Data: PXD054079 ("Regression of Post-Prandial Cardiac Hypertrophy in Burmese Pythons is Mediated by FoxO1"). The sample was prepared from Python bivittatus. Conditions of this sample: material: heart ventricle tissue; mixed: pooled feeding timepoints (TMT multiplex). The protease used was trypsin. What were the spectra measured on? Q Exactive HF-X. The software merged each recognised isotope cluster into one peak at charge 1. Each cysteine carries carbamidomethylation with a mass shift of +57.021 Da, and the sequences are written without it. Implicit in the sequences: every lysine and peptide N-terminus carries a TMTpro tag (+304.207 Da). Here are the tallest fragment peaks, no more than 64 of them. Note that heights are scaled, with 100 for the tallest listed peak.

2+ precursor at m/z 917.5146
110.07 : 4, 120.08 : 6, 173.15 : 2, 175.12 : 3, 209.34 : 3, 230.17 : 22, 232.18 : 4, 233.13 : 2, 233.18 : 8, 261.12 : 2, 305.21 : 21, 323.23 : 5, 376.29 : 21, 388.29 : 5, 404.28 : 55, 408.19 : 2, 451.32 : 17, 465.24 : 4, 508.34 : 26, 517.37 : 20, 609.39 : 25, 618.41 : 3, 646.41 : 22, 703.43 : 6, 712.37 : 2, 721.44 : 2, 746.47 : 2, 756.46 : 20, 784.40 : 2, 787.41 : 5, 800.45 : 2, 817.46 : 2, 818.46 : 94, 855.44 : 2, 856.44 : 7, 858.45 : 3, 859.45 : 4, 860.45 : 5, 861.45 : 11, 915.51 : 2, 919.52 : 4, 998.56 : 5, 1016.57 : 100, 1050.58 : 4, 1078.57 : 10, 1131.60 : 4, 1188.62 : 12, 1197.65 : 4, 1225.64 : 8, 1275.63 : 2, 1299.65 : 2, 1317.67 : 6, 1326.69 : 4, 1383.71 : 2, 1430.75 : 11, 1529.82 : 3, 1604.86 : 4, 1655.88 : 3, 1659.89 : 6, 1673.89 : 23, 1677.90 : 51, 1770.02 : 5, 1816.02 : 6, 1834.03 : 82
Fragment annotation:
451.32  y1 +K
508.34  y2 +G
609.39  y3 +T
756.46  y4 +F
919.52  y5 +Y
1016.57  y6 +P
1131.60  y7 +D
1188.62  y8 +G
1317.67  y9 +E
1430.75  y10 +L
404.28  b1 +V
517.37  b2 +L
646.41  b3 +E
703.43  b4 +G
818.46  b5 +D
915.51  b6 +P
1078.57  b7 +Y
1225.64  b8 +F
1326.69  b9 +T
1383.71  b10 +G
998.56  y6-H2O
1299.65  y9-H2O
800.45  b5-H2O
376.29  a1
618.41  a3
1050.58  a7
1197.65  a8
1834.03  precursor
233.13  internal-PY-CO
261.12  internal-PY
408.19  internal-PYF
120.08  F immonium
305.21  cleaved tag
Matches:
#1 VLEGDPYFTGK	confident
Molecular formula: C73[13C]14H134N14[15N]4O24
Error: -1.3 ppm
Intensity explained: 74%
Cleavages seen: 10 of 10
Protein match: Titin (TTN, A0A9F5I8Y1)
Specificity: one end was not made by the enzyme
Residues whose order the peaks leave open: none